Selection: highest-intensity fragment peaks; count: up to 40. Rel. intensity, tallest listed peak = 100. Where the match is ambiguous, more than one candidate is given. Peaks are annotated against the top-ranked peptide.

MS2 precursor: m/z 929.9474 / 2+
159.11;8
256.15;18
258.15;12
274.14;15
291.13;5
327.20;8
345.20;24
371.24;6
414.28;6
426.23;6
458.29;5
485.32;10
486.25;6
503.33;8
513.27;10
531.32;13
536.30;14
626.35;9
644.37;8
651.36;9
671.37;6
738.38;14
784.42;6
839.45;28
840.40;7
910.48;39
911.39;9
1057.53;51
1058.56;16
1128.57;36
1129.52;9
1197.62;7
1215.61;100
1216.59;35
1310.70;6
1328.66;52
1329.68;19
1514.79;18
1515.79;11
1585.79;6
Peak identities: 291.13 y3 +SGK, 536.30 y6 +SGT, 651.36 y7 +D, 738.38 y8 +S, 839.45 y9 +T, 910.48 y10 +A, 1057.53 y11 +F, 1128.57 y12 +A, 1215.61 y13 +S, 1328.66 y14 +L, 1514.79 y15 +W, 1585.79 y16 +A, 274.14 b3 +SSV, 345.20 b4 +A, 531.32 b5 +W, 644.37 b6 +L, 1197.62 y13-H2O, 1310.70 y14-H2O, 256.15 b3-H2O, 327.20 b4-H2O, 513.27 b5-H2O, 626.35 b6-H2O, 784.42 b8-H2O, 503.33 a5, 159.11 Imm-W, 840.40 y9 M+1, 911.39 y10 M+1, 1058.56 y11 M+1, 1129.52 y12 M+1, 1216.59 y13 M+1, 1329.68 y14 M+1, 1515.79 y15 M+1
Assignment: SSVAWLSAFATSDSGTSGK (0.99)
PTMs: none | Molecular formula: C80H123N21O30 | Calculated monoisotopic mass: 1857.8745 Da | Precursor error: +3.1 ppm | Cleavages seen: 12 of 18 | Taxon: Nitrosopumilus maritimus | Measured neutral mass: 1857.880 Da

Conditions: The sample was taken from Nitrosopumilus maritimus SCM1. Conditions of this sample: strain: SCM1; material: whole cells; medium: trace metal clean medium with 1 mM ammonia. enzyme=trypsin. Measured on Orbitrap Fusion. Fragments were measured at unit resolution, so match them within 0.5 m/z.